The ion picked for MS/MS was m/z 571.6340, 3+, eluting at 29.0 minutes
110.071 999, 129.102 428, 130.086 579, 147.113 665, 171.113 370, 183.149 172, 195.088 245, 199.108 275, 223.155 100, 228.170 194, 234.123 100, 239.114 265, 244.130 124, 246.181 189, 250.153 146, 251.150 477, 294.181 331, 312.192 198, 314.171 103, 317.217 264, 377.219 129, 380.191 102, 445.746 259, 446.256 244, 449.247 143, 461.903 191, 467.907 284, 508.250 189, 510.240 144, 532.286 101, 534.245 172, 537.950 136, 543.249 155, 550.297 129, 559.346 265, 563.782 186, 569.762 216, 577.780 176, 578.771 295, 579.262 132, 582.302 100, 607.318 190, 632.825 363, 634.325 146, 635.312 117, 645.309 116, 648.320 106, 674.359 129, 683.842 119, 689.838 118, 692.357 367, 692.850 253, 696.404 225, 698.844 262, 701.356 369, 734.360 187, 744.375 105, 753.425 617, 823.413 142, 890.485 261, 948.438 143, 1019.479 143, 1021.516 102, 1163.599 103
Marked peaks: 110.071 imm. H, 129.102 y1-18, 130.086 y1-17, 147.113 y1, 171.113 a2, 195.088 int HG, 199.108 b2, 223.155 int LH-28, 228.170 y2-18, 239.114 int HT, 244.130 int TAA, 246.181 y2, 251.150 int LH, 294.181 b3-18, 312.192 b3, 314.171 int LEA, 317.217 y3, 377.219 y7^2, 380.191 int HLE, 445.746 y8^2, 446.256 y4, 449.247 b4, 467.907 y13^3, 532.286 b5-18, 537.950 y15^3, 550.297 b5, 559.346 y5, 577.780 b11^2, 582.302 y11^2, 632.825 y12^2, 634.325 b12^2, 674.359 b7-18, 689.838 b13-18^2, 692.357 y13-18^2, 692.850 y13-17^2, 696.404 y6, 698.844 b13^2, 701.356 y13^2, 734.360 b14^2, 753.425 y7, 823.413 b8, 890.485 y8, 1021.516 y9, 1163.599 y11
Potential peptides:
- TPLHTAAMHGHLEAVK, probability 0.99
Modified residues: none
Elemental formula: C75H121N23O21S
Monoisotopic mass: 1711.8828 Da
Bond coverage: 14 of 15
Source protein: Ankyrin repeat domain-containing protein 16 (ANKRD16, Q6P6B7)
Species: Homo sapiens
Measured neutral mass: 1711.880 Da
Stretches of unproven order: none

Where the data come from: The analysed material came from Homo sapiens. Cleavage enzyme: trypsin. Fragmentation type: HCD.